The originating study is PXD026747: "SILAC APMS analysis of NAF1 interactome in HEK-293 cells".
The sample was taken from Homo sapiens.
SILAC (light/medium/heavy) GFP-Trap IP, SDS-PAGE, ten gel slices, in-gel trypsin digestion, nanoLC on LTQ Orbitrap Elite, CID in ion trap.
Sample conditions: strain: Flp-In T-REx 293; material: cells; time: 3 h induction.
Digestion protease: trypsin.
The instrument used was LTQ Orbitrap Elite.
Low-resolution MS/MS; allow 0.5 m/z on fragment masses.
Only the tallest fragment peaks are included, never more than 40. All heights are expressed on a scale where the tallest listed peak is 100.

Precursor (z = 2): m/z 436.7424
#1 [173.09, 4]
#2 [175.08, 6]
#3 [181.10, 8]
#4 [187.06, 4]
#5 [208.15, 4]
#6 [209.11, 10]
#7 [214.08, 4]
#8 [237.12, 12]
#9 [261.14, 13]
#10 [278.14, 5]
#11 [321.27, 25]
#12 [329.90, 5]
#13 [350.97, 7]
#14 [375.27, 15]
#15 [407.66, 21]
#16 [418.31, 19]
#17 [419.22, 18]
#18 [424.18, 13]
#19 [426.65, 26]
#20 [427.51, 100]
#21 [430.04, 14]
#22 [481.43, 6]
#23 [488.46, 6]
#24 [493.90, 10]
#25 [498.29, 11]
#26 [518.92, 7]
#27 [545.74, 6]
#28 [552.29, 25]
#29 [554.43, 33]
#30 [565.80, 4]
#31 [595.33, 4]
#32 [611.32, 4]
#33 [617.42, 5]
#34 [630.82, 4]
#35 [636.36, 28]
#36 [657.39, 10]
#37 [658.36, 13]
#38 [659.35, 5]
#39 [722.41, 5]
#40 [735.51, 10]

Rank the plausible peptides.
HVAEDLGK(+4)
Conf.: 0.99
Next best: none

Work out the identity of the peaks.
| m/z | ion |
|---|---|
| 208.15 | y2 |
| 209.11 | a2 |
| 237.12 | b2 |
| 321.27 | y3 |
| 418.31 | y4-H2O |
| 427.51 | precursor-H2O++ |
| 552.29 | b5 |
| 636.36 | y6 |
| 722.41 | b7 |
| 735.51 | y7 |

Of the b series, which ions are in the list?
b2, b5 and b7.